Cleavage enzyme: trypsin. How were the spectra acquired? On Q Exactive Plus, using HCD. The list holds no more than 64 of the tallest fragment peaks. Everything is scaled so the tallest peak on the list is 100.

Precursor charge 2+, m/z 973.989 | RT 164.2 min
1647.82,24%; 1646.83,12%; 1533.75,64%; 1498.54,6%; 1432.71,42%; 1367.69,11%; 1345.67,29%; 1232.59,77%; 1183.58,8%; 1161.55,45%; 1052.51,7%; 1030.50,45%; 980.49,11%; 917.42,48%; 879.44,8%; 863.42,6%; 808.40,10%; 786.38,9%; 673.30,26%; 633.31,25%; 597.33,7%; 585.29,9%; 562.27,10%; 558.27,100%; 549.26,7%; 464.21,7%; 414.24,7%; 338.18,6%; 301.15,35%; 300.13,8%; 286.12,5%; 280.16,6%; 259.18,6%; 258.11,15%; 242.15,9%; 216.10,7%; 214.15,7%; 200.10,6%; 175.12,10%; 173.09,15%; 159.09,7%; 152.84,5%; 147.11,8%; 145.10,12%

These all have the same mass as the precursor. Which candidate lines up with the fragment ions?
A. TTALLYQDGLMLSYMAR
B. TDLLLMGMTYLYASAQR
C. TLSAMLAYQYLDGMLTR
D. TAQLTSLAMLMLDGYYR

TAQLTSLAMLMLDGYYR, candidate D. How many b and y ions does each candidate match? 1 for A, 1 for B, 1 for C and 16 for D.

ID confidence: 0.99
Marked peaks: 145.10 -> a2; 173.09 -> b2; 175.12 -> y1; 200.10 -> internal AQ; 214.15 -> internal QL-CO; 242.15 -> internal QL; 301.15 -> b3; 338.18 -> y2; 414.24 -> b4; 558.27 -> y4; 585.29 -> b6-NH3; 673.30 -> y5; 786.38 -> y6; 879.44 -> y15-NH3 2+; 917.42 -> y7; 1030.50 -> y8; 1161.55 -> y9; 1232.59 -> y10; 1345.67 -> y11; 1432.71 -> y12; 1533.75 -> y13; 1646.83 -> y14